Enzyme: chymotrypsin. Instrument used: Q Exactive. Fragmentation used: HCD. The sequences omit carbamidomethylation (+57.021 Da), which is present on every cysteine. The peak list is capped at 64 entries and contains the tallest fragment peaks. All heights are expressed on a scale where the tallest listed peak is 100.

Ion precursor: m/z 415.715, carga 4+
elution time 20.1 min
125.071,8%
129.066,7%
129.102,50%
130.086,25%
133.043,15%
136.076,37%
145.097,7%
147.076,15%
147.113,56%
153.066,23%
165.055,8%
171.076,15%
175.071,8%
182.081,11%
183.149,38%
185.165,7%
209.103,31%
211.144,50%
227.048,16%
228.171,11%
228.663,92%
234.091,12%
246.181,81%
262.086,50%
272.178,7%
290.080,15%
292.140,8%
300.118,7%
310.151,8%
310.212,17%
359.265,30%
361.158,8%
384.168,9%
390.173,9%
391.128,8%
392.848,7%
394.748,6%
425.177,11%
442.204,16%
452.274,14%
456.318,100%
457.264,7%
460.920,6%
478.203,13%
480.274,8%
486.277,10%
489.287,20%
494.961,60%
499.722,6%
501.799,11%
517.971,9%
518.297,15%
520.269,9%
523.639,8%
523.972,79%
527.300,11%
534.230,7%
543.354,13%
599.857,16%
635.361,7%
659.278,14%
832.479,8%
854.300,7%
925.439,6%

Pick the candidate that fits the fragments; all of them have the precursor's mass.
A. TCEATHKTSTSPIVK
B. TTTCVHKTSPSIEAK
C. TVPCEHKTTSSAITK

TCEATHKTSTSPIVK, choice A.

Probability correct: 0.99
Ion assignments: 129.10 y1-18 | 130.09 y1-17 | 133.04 imm(C(cam)) | 147.11 y1 | 228.17 y2-18 | 228.66 y4^2+ | 234.09 a2 | 246.18 y2 | 262.09 b2 | 272.18 y5^2+ | 292.14 ATH-18 internal | 310.15 ATH internal | 310.21 PIV internal | 359.27 y3 | 391.13 b3 | 456.32 y4 | 499.72 b9-18^2+ | 520.27 y14^3+ | 543.35 y5 | 635.36 y12^2+ | 832.48 y8